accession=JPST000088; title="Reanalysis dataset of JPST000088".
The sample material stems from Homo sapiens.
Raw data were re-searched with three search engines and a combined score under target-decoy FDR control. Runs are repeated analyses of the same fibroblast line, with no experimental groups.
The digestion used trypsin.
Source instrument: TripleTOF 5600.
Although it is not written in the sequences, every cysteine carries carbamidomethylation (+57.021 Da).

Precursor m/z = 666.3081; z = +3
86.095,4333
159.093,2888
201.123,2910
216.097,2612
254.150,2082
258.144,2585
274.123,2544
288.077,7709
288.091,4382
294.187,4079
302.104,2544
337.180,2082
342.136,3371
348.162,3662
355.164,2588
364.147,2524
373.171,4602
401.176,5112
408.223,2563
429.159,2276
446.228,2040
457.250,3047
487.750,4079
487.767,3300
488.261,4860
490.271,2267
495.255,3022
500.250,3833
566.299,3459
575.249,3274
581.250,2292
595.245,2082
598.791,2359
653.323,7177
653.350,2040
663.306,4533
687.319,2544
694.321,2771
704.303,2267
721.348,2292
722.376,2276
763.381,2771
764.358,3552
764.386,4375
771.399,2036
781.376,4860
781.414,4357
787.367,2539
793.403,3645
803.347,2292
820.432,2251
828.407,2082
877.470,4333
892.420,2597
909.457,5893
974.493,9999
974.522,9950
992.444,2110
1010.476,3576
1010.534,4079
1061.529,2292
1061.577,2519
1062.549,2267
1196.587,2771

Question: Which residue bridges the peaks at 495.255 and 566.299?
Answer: It works out to 71.044, which fits alanine (A) (residue mass 71.037).

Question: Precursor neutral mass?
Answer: Applying (m/z − 1.00728) × 3 yields 1995.902 Da.

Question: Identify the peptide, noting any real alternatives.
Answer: DGDLVDWWTQQSASNFK [99%]

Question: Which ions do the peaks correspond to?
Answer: {"imm(L/I)": 86.095, "imm(W)": 159.093, "b3": 288.077, "y2": 294.187, "y3": 408.223, "y8-H2O++": 446.228, "y4": 495.255, "y5": 566.299, "y10++": 598.791, "y6": 653.323, "y7-H2O": 763.381, "y7-NH3": 764.358, "y7": 781.376, "y8-NH3": 892.420, "y8": 909.457, "y9": 1010.476, "y10": 1196.587}

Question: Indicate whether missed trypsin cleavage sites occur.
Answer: It has none.

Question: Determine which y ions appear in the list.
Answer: y2, y3, y4, y5, y6, y7, y8, y9 and y10.

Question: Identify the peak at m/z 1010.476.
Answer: The ion observed at m/z 1010.476 is y9. It represents the last 9 residues (TQQSASNFK), charge 1+.

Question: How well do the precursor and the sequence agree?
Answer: Calculation gives m/z 666.3060, hence an error of +3.1 ppm.